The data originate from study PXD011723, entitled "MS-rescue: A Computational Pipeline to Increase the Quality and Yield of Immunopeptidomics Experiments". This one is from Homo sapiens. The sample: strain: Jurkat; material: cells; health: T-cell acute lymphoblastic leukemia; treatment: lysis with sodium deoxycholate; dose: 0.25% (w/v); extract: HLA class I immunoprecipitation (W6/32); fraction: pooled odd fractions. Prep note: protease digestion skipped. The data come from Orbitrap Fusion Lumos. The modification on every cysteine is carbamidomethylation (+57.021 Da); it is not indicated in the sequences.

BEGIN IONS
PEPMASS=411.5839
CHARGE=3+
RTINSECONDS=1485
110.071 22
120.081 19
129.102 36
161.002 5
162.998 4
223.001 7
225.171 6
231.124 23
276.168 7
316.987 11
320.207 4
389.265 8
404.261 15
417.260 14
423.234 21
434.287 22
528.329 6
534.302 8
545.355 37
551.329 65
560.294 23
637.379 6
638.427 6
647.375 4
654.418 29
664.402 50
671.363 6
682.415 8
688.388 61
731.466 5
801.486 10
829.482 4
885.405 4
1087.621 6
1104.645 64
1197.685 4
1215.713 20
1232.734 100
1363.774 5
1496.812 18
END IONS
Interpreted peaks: y3 +TRK at 404.261, y4 +F at 551.329, y4++ at 276.168, y5 +H at 688.388, b3 +RIF at 417.260, b4 +K at 545.355, b5 +H at 682.415, b6 +F at 829.482, y1-H2O at 129.102, y4-NH3 at 534.302, y5-NH3 at 671.363, b4-NH3 at 528.329, b5-H2O at 664.402, a3 at 389.265, a5 at 654.418, a6 at 801.486, precursor at 1232.734, int(FKHF) at 560.294, imm H at 110.071, imm F at 120.081
Assignment: RIFKHFTRK - 99%
Mods: none
Molecular formula: C58H93N19O11
Calculated monoisotopic mass: 1231.7302 Da
Intensity explained: 68%
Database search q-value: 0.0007
Taxon: Homo sapiens
Residues whose order the peaks leave open: R1-F3, T7-K9